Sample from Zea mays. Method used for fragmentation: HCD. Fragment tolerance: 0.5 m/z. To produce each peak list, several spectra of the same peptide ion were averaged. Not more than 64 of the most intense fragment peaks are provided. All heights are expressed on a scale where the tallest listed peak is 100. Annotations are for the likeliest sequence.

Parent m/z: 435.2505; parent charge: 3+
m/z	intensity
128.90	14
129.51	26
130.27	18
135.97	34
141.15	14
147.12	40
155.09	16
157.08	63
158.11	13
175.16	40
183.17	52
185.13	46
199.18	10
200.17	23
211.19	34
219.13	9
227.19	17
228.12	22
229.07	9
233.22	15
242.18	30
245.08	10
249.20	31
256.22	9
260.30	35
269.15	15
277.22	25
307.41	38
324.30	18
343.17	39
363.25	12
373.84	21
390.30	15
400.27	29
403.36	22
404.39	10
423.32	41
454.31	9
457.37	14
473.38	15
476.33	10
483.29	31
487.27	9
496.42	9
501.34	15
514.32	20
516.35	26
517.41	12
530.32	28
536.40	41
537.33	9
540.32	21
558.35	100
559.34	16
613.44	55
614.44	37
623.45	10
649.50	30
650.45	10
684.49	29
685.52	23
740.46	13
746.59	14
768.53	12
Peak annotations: 147.12 is y1 +K | 260.30 is y2 +L | 423.32 is y3 +Y | 536.40 is y4 +I | 649.50 is y5 +L | 746.59 is y6 +P | 373.84 is y6^2+ | 228.12 is b2 +RA | 343.17 is b3 +D | 400.27 is b4 +G | 501.34 is b5 +T | 558.35 is b6 +G | 768.53 is b8 +PL | 211.19 is b2-NH3 | 483.29 is b5-H2O | 540.32 is b6-H2O | 200.17 is a2 | 135.97 is Y immonium | 537.33 is y4 M+1 | 559.34 is b6 M+1 | 650.45 is y5 M+1
Leading candidate: RADGTGPLIYLK (0.99)
Modified residues: none
Formula: C59H98N16O17
Calculated monoisotopic mass: 1302.7296 Da
Intensity explained: 40%
Order taken from the database: R1-A2